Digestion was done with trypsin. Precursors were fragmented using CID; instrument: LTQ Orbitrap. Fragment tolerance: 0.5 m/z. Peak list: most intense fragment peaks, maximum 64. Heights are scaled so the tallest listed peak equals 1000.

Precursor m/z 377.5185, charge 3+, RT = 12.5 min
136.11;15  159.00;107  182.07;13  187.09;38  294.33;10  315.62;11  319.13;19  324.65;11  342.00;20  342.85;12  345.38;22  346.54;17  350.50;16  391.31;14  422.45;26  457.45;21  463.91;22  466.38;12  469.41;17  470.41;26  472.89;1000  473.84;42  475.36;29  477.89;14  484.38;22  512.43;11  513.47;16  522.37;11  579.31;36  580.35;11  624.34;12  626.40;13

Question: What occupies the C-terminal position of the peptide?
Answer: It is tyrosine (Y).

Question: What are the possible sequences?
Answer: SVTC[+57.0215]HVKHY - high, 99%

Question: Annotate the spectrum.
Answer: {"a2": 159.00, "b2": 187.09, "y6++": 422.45, "y7-H2O++": 463.91, "y7++": 472.89, "b8++": 475.36}

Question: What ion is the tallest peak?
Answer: Ion: y7++. m/z: 472.89. Corresponds to the last 7 residues (TCHVKHY), charge 2+.

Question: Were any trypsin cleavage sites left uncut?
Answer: The count is 1, after K7.

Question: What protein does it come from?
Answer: Immunoglobulin alpha-2 heavy chain (P0DOX2), residues 197 to 205 (other genes whose proteins hold it: 2).